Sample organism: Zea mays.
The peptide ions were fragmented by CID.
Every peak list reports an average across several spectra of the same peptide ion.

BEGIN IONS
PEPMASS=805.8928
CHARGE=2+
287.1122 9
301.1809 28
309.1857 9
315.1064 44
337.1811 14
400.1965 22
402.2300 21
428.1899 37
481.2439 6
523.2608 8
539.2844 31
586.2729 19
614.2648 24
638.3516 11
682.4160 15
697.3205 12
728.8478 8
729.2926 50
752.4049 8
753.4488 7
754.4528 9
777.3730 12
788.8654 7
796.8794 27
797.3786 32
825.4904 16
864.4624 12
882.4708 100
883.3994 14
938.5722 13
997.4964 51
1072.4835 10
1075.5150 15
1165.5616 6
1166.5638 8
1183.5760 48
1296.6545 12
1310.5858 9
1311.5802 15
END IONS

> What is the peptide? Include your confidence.
* GPC(+57.02)IWDPFVHTPGK: 0.99

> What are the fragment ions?
y3	301.1809
y4	402.2300
y5	539.2844
y6	638.3516
y8	882.4708
y9	997.4964
y10	1183.5760
y11	1296.6545
y12++	728.8478
y13++	777.3730
b3	315.1064
b4	428.1899
b5	614.2648
b6	729.2926
b9	1072.4835
b11	1310.5858
y8-H2O	864.4624
y10-H2O	1165.5616
y10-NH3	1166.5638
a3	287.1122
a4	400.1965
a5	586.2729
prec-H2O++	796.8794
prec-NH3++	797.3786
PFVH internal	481.2439

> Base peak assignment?
The signal at m/z 882.4708 corresponds to y8, namely the last 8 residues (PFVHTPGK), charge 1+.